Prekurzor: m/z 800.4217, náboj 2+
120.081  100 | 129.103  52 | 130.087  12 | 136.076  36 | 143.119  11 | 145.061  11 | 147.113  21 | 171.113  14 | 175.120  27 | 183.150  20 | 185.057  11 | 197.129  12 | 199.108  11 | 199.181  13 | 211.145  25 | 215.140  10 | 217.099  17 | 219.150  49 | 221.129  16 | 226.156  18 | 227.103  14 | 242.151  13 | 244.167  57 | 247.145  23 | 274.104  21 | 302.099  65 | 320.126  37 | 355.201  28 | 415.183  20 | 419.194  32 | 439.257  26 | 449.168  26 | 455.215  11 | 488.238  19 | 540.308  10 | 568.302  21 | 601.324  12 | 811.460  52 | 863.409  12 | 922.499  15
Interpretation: VFD(cam)ELQPLIDEPK
Certainty: tentative
Close rivals: (cam)-VFDELQPLIDEPK - doubtful
Neutral mass: 1598.829 Da
Peak labels (best match):
- y1, 147.113
- y2, 244.167
- y4, 488.238
- y5, 601.324
- y7, 811.460
- b2, 247.145
- b3, 419.194
- y1-H2O, 129.103
- y1-NH3, 130.087
- y2-H2O, 226.156
- y3-H2O, 355.201
- y8-NH3, 922.499
- a2, 219.150
- PL-CO internal, 183.150
- EP-CO internal, 199.108
- PL internal, 211.145
- EP internal, 227.103
- LQ internal, 242.151
- D(cam)E-CO internal, 274.104
- D(cam)E internal, 302.099
- FD(cam) internal, 320.126
- D(cam)EL internal, 415.183
- PLID internal, 439.257
- FD(cam)E internal, 449.168
- IDEP internal, 455.215
- PLIDE internal, 568.302
- imm. F, 120.081

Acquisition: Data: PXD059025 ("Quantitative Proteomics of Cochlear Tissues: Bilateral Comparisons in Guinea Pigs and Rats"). The study's record names Rattus norvegicus and Cavia porcellus. Conditions of this sample: run type: fraction series; material: cochlea (whole tissue); health: healthy; extract: SDS-PAGE in-gel trypsin digest; fraction: gel slice 4. Enzymatic digestion was performed using trypsin. Note that the data were acquired on Q Exactive with HCD fragmentation.